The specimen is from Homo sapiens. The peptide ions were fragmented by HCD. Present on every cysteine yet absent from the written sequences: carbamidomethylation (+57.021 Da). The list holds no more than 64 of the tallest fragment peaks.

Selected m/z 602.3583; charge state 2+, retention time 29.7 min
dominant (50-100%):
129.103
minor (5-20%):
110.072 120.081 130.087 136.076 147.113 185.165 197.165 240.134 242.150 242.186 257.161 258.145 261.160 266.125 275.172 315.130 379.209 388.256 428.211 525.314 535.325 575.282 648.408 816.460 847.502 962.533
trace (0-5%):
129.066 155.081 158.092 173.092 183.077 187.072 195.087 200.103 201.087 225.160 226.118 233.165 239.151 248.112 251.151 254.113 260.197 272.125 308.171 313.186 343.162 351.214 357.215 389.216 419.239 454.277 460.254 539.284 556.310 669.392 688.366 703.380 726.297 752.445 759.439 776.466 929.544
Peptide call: LKDAQIFIQK [high, 99%]
Chemical formula: C56H94N14O15; Precursor mass error: -0.2 ppm; Matched intensity: 64%; Bond coverage: 8 of 9; Source protein: Catalase (CAT, P04040); Observed mass: 1202.702 Da
Peak labels: 129.103 y1-H2O, 962.533 y8, 258.145 y2-NH3, 535.325 y4, 147.113 y1, 388.256 y3, 315.130 int DAQ, 130.087 y1-NH3, 257.161 y2-H2O, 242.186 b2, 428.211 int DAQI, 275.172 y2, 648.408 y5, 847.502 y7, 120.081 imm. F, 816.460 b7, 357.215 b3, 556.310 b5, 389.216 int QIF, 759.439 y6-NH3, 776.466 y6, 313.186 int AQI, 669.392 b6, 225.160 b2-NH3, 460.254 int AQIF, 539.284 b5-NH3, 929.544 b8